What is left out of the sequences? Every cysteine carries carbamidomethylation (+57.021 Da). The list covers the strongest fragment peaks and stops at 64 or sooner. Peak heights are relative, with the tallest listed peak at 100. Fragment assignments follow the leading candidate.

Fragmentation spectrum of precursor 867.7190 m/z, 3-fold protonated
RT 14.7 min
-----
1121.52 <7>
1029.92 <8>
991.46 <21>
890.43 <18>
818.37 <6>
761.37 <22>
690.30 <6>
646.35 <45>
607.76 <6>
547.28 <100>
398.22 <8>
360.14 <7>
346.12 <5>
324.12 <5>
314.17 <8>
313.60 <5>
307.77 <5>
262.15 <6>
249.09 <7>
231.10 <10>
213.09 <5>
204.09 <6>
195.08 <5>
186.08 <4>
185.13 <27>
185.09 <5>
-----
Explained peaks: y2 +SR 262.15 | y5 +PTS 547.28 | y6 +V 646.35 | y7 +D 761.37 | y8 +E 890.43 | y9 +T 991.46 | b2 +LA 185.13 | b3 +E 314.17 | internal ET-H2O 213.09 | internal ET 231.10 | internal TM[Oxidation] 249.09 | internal ETD 346.12 | internal ETE 360.14
Interpretation: LAETEETDKSETM[Oxidation]ETEDVPTSSR
Probability correct: 0.90
Also possible: nothing close
Modified residues: oxidation on M13
Error: +2.6 ppm
Protein's organism: Mus musculus

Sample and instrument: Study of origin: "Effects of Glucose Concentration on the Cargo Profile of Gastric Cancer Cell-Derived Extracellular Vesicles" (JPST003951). The sample originates from Mus musculus. The sample: strain: GAN-KP gastric cancer cells; material: extracellular vesicles from conditioned medium. The proteins had been digested by trypsin. Instrument used: Q Exactive.